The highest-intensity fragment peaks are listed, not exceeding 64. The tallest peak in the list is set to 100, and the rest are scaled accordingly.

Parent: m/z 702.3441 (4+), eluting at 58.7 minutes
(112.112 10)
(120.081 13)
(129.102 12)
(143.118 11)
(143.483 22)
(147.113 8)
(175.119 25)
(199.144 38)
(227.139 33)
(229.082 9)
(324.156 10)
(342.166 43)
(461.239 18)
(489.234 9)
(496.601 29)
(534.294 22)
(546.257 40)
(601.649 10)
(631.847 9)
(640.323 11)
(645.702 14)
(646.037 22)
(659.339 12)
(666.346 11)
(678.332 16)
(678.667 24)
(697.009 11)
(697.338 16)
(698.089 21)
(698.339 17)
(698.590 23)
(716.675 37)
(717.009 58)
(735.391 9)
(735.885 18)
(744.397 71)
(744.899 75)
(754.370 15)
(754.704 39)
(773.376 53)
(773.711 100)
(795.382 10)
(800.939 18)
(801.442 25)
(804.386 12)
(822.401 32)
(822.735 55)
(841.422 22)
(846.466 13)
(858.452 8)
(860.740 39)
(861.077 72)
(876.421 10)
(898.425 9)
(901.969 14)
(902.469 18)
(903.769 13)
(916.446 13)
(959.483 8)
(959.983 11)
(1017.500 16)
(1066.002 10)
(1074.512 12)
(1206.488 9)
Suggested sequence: [+26.0157]-LSDFGLDDDSDLPEFNRFPPATRR [probable]
Cleavages seen: 12 of 23
From protein: Chromosome condensation protein dpy-27 (dpy-27, P48996)
Protein's organism: Caenorhabditis elegans
Order not fixed by the main ion series: L1-S2, P13-R23
Marked peaks: 112.112 is a1, 120.081 is imm. F, 175.119 is y1, 199.144 is a2, 227.139 is b2, 324.156 is b3-H2O, 342.166 is b3, 461.239 is a4, 489.234 is b4, 496.601 is y12³⁺, 534.294 is y13³⁺, 546.257 is b5, 601.649 is y15³⁺, 659.339 is b6, 678.332 is y17³⁺, 678.667 is y17³⁺ isotope, 698.089 is parent-NH3⁴⁺, 698.339 is parent-NH3⁴⁺ isotope, 698.590 is parent-NH3⁴⁺ 2nd isotope, 716.675 is y18³⁺, 717.009 is y18³⁺ isotope, 735.391 is y12-H2O²⁺, 735.885 is y12-NH3²⁺, 744.397 is y12²⁺, 744.899 is y12²⁺ isotope, 754.370 is y19³⁺, 754.704 is y19³⁺ isotope, 773.376 is y20³⁺, 773.711 is y20³⁺ isotope, 800.939 is y13²⁺, 801.442 is y13²⁺ isotope, 822.401 is y21³⁺, 822.735 is y21³⁺ isotope, 858.452 is y14²⁺, 860.740 is y22³⁺, 861.077 is y22³⁺ isotope, 901.969 is y15²⁺, 902.469 is y15²⁺ isotope, 959.483 is y16²⁺, 959.983 is y16²⁺ isotope, 1066.002 is y18-NH3²⁺, 1074.512 is y18²⁺, 1206.488 is b11

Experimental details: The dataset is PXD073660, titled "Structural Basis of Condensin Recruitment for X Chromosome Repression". Sample from Caenorhabditis elegans. Sample details: treatment: BS3 cross-linking; dose: 0.5 mM BS3; extract: in-gel trypsin digest of cross-linked bands. Proteins were digested with trypsin. Data acquired on Orbitrap Ascend.